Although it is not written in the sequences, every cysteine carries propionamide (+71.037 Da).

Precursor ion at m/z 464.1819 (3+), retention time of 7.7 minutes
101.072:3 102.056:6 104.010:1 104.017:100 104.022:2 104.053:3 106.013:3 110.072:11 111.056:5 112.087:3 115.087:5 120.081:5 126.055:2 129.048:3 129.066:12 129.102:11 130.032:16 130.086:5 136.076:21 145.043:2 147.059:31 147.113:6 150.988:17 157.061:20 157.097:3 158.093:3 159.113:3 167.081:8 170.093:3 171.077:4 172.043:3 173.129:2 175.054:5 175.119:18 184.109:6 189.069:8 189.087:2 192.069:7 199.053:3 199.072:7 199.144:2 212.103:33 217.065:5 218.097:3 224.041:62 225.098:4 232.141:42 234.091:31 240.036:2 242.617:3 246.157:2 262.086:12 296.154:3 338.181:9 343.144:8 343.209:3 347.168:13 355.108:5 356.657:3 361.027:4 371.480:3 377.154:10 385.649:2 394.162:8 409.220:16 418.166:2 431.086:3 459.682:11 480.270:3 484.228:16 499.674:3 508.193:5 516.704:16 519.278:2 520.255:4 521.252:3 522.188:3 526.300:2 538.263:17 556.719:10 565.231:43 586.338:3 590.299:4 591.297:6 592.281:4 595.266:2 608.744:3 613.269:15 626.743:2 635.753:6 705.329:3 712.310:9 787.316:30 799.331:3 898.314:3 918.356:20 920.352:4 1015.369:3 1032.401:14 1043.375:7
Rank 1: CSPNMCEHDGR
How sure: 0.99
Formula: C52H83N19O20S3
Precursor error: +1.1 ppm
Explained intensity: 41%
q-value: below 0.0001
From protein: Contactin-associated protein 1 (CNTNAP1, P78357)
Location: 544-554
Organism: Homo sapiens
Measured neutral mass: 1389.524 Da
Residues whose order the peaks leave open: none
Assigned peaks:
565.231 y9++
232.141 y2+
147.059 a1+
234.091 a2+
787.316 y6+
918.356 y7+
175.119 y1+
516.704 y8++
484.228 y4+
613.269 y5+
1032.401 y8+
347.168 y3+
262.086 b2+
459.682 y7++
110.072 imm H
377.154 y9+++
556.719 y9-NH3++
343.144 int. PNM
394.162 y6++
102.056 imm E
508.193 y8-NH3++
1015.369 y8-NH3+
242.617 y4++
104.053 imm M
158.093 y1-NH3+
608.744 y10++
112.087 imm R-NH3
385.649 y6-NH3++

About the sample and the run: The origin of the sample is Homo sapiens. Sample details: material: brain tissue, Brodmann area 39; extract: sarkosyl-insoluble fraction; clinical group: Pick's disease. The proteins were cleaved with trypsin. Data were collected with HCD fragmentation on Q Exactive HF.